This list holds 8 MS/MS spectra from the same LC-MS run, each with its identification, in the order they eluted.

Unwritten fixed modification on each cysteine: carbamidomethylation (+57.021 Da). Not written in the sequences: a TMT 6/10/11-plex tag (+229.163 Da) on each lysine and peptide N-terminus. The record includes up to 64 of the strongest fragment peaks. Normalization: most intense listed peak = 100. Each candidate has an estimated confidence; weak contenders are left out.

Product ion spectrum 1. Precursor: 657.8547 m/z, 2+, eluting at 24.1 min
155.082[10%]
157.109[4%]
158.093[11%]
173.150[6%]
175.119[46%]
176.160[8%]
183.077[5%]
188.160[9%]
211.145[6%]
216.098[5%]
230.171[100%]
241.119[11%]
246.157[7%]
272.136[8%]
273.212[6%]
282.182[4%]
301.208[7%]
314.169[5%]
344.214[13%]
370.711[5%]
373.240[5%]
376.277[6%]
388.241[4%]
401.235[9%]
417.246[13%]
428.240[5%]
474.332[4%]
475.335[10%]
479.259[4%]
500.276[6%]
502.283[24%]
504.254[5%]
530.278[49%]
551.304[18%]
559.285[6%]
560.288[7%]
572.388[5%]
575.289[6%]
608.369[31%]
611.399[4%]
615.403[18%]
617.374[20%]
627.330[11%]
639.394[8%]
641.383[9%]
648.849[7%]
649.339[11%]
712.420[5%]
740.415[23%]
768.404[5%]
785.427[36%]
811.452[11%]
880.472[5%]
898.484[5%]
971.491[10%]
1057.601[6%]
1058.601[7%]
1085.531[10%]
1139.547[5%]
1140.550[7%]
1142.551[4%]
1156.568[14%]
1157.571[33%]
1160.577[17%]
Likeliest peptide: NGEPLASQNR [almost certain, 99%]
Calculated mass: 1313.6891 Da
Cleavages seen: 8 of 9
Assigned peaks: [(157.11, "y1-H2O"), (158.09, "y1-NH3"), (175.12, "y1"), (230.17, "cleaved tag"), (272.14, "y2-NH3"), (282.18, "internal-PLA"), (344.21, "b1"), (373.24, "a2"), (401.24, "b2"), (502.28, "a3"), (504.25, "y4"), (530.28, "b3"), (575.29, "y5"), (627.33, "b4"), (648.85, "precursor-H2O^2+"), (649.34, "precursor-NH3^2+"), (712.42, "a5"), (740.42, "b5"), (768.40, "y7-NH3"), (785.43, "y7"), (811.45, "b6"), (880.47, "b7-H2O"), (898.48, "b7"), (971.49, "y9")]

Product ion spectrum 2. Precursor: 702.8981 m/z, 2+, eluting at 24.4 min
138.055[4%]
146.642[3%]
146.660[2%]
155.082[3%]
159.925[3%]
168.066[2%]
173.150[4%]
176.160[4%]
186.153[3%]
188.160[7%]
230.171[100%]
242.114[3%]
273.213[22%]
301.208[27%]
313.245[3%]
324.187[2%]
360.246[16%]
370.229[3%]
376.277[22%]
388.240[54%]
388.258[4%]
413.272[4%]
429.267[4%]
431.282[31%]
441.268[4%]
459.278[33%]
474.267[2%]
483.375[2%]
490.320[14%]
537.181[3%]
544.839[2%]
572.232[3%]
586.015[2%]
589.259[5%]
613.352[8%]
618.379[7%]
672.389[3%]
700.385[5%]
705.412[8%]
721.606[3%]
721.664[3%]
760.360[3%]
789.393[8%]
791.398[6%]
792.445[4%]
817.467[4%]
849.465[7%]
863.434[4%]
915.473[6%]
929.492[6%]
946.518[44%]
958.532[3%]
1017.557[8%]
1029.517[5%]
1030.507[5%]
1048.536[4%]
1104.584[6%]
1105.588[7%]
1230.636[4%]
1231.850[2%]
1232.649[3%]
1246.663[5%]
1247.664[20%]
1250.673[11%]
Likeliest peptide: ASAPGSSQNK [almost certain, 99%]
Calculated mass: 1403.7774 Da
Cleavages seen: 9 of 9
Assigned peaks: [(155.08, "internal-PG"), (230.17, "cleaved tag"), (242.11, "internal-PGS"), (273.21, "a1"), (301.21, "b1"), (360.25, "a2"), (370.23, "b2-H2O"), (376.28, "y1"), (388.24, "b2"), (431.28, "a3"), (441.27, "b3-H2O"), (459.28, "b3"), (490.32, "y2"), (613.35, "b5"), (618.38, "y3"), (672.39, "a6"), (700.39, "b6"), (705.41, "y4"), (792.45, "y5"), (849.47, "y6"), (915.47, "b8"), (929.49, "y7-NH3"), (946.52, "y7"), (1017.56, "y8"), (1029.52, "b9"), (1104.58, "y9"), (1105.59, "y9 13C")]

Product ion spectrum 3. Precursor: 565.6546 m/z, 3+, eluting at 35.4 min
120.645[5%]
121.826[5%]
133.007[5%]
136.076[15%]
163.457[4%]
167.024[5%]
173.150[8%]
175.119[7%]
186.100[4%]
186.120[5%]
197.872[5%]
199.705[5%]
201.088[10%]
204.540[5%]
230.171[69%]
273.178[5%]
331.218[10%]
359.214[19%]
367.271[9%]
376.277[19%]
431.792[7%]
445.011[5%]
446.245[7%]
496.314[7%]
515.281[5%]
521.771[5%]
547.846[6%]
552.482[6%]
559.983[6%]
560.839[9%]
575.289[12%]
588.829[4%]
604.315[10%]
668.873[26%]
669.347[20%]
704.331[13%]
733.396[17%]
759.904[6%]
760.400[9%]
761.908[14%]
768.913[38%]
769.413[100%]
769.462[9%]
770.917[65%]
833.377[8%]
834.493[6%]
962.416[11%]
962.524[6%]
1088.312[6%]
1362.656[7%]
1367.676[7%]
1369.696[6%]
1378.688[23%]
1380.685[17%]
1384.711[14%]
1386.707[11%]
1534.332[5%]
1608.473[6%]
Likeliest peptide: ESEEEEKK [almost certain, 99%]
Calculated mass: 1693.9343 Da
Cleavages seen: 7 of 7
Assigned peaks: [(230.17, "cleaved tag"), (331.22, "a1"), (359.21, "b1"), (367.27, "y2^2+"), (376.28, "y1"), (431.79, "y3^2+"), (446.25, "b2"), (496.31, "y4^2+"), (559.98, "precursor-NH3^3+"), (560.84, "y5^2+"), (575.29, "b3"), (668.87, "y7^2+"), (704.33, "b4"), (833.38, "b5"), (962.42, "b6")]

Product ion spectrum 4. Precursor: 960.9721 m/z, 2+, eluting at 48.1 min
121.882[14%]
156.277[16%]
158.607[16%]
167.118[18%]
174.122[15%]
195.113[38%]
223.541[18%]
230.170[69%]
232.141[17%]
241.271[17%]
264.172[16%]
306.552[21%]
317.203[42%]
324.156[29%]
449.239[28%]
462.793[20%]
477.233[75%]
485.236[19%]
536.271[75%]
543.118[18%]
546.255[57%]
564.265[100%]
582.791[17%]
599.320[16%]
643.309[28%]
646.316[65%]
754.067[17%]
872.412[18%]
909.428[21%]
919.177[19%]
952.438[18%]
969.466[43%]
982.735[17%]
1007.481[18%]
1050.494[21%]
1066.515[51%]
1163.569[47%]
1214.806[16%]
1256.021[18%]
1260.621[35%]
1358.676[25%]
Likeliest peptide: SCSPPPPPPEPTSEGR [almost certain, 99%]
Calculated mass: 1919.9250 Da
Cleavages seen: 10 of 15
Assigned peaks: [(167.12, "internal-PP-CO"), (195.11, "internal-PP"), (230.17, "cleaved tag"), (232.14, "y2"), (317.20, "b1"), (324.16, "internal-PPE"), (449.24, "a2"), (477.23, "b2"), (485.24, "y9^2+"), (536.27, "a3"), (546.26, "b3-H2O"), (564.27, "b3"), (643.31, "b4-H2O"), (646.32, "y6"), (872.41, "y8"), (969.47, "y9"), (1066.52, "y10"), (1163.57, "y11"), (1260.62, "y12")]

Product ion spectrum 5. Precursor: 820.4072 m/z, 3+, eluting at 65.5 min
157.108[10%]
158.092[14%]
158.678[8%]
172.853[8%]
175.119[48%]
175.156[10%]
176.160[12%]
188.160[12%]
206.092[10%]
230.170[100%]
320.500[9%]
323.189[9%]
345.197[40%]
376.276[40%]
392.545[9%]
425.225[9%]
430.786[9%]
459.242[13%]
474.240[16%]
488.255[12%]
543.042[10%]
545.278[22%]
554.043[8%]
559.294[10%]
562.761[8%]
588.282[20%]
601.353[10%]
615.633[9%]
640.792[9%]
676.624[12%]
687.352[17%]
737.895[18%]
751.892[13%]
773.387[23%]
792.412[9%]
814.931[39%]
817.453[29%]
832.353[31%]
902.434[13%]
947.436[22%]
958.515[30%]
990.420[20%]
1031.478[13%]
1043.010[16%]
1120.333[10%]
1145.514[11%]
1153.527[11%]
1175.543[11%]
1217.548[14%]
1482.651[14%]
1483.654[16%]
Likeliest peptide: DNEEDTGLNPGRDSVTNQIR [highly likely, 90%]
Calculated mass: 2458.1887 Da
Cleavages seen: 8 of 19
Assigned peaks: [(157.11, "y1-H2O"), (158.09, "y1-NH3"), (175.12, "y1"), (230.17, "cleaved tag"), (345.20, "b1"), (425.23, "internal-NPGR"), (459.24, "b2"), (588.28, "b3"), (817.45, "y7"), (832.35, "b5"), (990.42, "b7"), (1217.55, "b9")]
Likely interfering peptide: DEALDEENKPGGQQDK, 3+, precursor 820.77. Ions: y1 376.28, b2 474.24, b3 545.28, b5 773.39, b6 902.43, y7 958.52, b7 1031.48, b8 1145.51

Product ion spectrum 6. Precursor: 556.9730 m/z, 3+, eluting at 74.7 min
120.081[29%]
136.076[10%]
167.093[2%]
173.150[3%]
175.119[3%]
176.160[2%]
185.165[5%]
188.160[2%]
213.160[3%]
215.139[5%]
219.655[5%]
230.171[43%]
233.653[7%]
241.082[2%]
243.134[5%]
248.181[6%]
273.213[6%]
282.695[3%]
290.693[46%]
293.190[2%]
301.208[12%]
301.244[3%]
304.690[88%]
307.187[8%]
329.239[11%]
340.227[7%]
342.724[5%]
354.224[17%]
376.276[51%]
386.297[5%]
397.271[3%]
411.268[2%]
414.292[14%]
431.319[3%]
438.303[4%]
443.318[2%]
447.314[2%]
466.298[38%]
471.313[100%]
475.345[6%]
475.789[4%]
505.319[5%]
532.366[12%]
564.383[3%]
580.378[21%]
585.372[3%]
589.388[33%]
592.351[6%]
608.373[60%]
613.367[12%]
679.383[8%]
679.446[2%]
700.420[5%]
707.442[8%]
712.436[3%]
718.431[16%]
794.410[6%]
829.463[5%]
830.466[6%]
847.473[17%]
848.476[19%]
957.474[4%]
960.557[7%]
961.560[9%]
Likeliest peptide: VHFVYDSSEK [almost certain, 99%]
Calculated mass: 1667.8925 Da
Cleavages seen: 9 of 9
Assigned peaks: [(120.08, "immonium F"), (136.08, "immonium Y"), (230.17, "cleaved tag"), (233.65, "b2^2+"), (301.24, "a1"), (307.19, "b3^2+"), (329.24, "b1"), (376.28, "y1"), (438.30, "a2"), (466.30, "b2"), (505.32, "y2"), (585.37, "a3"), (592.35, "y3"), (613.37, "b3"), (679.38, "y4"), (712.44, "b4"), (794.41, "y5"), (957.47, "y6")]
Likely interfering peptide: AIGHVIEEGGVK, 3+, precursor 556.34. Ions: b2 414.29, b3 471.31, y2 475.35, y3 532.37, y4 589.39, b4 608.37, b5 707.44, y5 718.43, y6 847.47, y7 960.56

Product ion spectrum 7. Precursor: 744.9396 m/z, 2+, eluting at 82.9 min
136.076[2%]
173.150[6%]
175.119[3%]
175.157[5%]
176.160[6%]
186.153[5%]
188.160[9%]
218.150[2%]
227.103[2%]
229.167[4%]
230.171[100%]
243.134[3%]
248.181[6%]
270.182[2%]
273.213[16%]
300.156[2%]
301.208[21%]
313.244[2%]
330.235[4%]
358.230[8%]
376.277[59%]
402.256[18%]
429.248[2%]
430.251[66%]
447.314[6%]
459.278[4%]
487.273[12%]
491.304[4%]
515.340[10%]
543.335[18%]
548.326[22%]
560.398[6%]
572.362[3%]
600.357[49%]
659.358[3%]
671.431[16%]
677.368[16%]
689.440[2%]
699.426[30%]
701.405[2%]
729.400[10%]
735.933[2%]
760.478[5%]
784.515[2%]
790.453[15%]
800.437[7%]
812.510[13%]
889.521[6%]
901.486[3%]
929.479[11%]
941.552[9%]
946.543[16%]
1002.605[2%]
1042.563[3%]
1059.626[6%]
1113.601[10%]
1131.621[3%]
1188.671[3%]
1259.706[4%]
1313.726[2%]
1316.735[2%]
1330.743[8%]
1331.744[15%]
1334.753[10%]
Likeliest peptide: AEIGVIEGDK [almost certain, 99%]
Calculated mass: 1487.8601 Da
Cleavages seen: 9 of 9
Assigned peaks: [(230.17, "cleaved tag"), (243.13, "internal-EI"), (270.18, "internal-IGV"), (273.21, "a1"), (300.16, "internal-EIG"), (301.21, "b1"), (376.28, "y1"), (402.26, "a2"), (430.25, "b2"), (491.30, "y2"), (515.34, "a3"), (543.34, "b3"), (548.33, "y3"), (572.36, "a4"), (600.36, "b4"), (659.36, "y4-H2O"), (671.43, "a5"), (677.37, "y4"), (699.43, "b5"), (735.93, "precursor-H2O^2+"), (784.52, "a6"), (790.45, "y5"), (812.51, "b6"), (889.52, "y6"), (941.55, "b7"), (946.54, "y7"), (1059.63, "y8"), (1113.60, "b9"), (1188.67, "y9")]

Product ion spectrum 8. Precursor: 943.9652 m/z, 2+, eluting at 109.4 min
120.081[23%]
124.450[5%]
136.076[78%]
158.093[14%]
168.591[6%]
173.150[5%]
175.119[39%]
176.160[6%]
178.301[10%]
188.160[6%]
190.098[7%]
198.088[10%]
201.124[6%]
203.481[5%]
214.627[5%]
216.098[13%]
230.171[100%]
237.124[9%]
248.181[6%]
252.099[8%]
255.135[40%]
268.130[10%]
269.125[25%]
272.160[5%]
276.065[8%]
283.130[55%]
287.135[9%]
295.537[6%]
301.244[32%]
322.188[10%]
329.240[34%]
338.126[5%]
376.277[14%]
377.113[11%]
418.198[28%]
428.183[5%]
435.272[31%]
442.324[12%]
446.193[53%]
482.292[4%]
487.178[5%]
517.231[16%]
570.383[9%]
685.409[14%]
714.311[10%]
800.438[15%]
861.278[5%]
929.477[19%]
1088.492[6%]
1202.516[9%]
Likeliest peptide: VLQDDEFTCDLFR [almost certain, 99%]
Calculated mass: 1885.9083 Da
Cleavages seen: 9 of 12
Assigned peaks: [(120.08, "immonium F"), (158.09, "y1-NH3"), (175.12, "y1"), (230.17, "cleaved tag"), (301.24, "a1"), (322.19, "y2"), (329.24, "b1"), (377.11, "internal-TCD"), (435.27, "y3"), (442.32, "b2"), (570.38, "b3"), (685.41, "b4"), (800.44, "b5"), (929.48, "b6"), (1202.52, "y9")]

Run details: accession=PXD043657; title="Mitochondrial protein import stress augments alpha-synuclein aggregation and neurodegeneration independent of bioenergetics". Sample origin: Mus musculus. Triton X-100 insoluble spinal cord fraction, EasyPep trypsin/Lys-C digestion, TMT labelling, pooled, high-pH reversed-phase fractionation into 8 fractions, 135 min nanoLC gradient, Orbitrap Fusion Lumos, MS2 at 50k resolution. Sample details: material: spinal cord, Triton X-100 insoluble fraction; extract: 0.5% Triton X-100 insoluble fraction. Proteins were subjected to digestion with trypsin. Mass spectrometer used: Orbitrap Fusion Lumos.